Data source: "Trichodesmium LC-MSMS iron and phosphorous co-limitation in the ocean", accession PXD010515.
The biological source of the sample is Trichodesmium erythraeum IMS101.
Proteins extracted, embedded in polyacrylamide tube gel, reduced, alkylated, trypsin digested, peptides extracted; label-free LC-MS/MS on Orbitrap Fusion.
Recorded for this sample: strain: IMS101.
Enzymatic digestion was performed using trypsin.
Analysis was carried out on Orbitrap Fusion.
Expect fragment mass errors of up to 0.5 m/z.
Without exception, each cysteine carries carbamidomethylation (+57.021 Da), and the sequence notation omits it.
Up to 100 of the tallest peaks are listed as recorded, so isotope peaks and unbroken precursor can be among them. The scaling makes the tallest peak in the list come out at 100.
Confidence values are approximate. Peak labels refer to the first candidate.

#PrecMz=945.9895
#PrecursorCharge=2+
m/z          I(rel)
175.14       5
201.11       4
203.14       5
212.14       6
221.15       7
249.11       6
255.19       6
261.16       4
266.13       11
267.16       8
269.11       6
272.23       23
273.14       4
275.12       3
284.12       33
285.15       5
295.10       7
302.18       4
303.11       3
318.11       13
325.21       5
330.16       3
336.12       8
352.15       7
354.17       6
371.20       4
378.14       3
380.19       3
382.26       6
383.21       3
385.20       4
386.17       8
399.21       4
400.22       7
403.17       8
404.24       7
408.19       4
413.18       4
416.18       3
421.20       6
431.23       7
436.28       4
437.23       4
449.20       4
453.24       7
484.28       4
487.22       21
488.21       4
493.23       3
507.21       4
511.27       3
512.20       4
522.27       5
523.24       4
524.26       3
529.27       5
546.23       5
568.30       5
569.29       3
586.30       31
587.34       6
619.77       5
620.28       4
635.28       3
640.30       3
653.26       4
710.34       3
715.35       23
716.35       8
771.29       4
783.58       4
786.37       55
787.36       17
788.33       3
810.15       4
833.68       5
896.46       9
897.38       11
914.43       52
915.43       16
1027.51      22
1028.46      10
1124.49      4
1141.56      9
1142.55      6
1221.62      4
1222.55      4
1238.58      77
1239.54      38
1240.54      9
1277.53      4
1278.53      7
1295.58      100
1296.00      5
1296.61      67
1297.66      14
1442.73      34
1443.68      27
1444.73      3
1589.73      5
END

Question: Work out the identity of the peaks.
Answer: 175.14 = y1+, 201.11 = b2+, 255.19 = y2-NH3+, 272.23 = y2+, 284.12 = b3-H2O+, 302.18 = b3+, 382.26 = y3-H2O+, 400.22 = y3+, 421.20 = a4+, 431.23 = b4-H2O+, 449.20 = b4+, 487.22 = y4+, 488.21 = y4+ 13C, 586.30 = y5+, 587.34 = y5+ 13C, 619.77 = y11++, 635.28 = b6-H2O+, 653.26 = b6+, 715.35 = y6+, 716.35 = y6+ 13C, 786.37 = y7+, 787.36 = y7+ 13C, 896.46 = y8-H2O+, 897.38 = y8-NH3+, 914.43 = y8+, 915.43 = y8+ 13C, 1027.51 = y9+, 1028.46 = y9+ 13C, 1124.49 = y10-NH3+, 1141.56 = y10+, 1142.55 = y10+ 13C, 1221.62 = y11-NH3+, 1222.55 = y11-NH3+ 13C, 1238.58 = y11+, 1239.54 = y11+ 13C, 1278.53 = y12-NH3+, 1295.58 = y12+, 1442.73 = y13+, 1443.68 = y13+ 13C, 1589.73 = y14+

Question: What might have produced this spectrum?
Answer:
1. LSTFFGPNLQAEVSQPR, 99%

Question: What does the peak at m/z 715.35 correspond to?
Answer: You are looking at y6+ at m/z 715.35, which corresponds to the last 6 residues (EVSQPR), charge 1+.

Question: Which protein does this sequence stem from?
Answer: DUF2854 domain-containing protein (Tery_3542, Q10YP5), residues 153 to 169.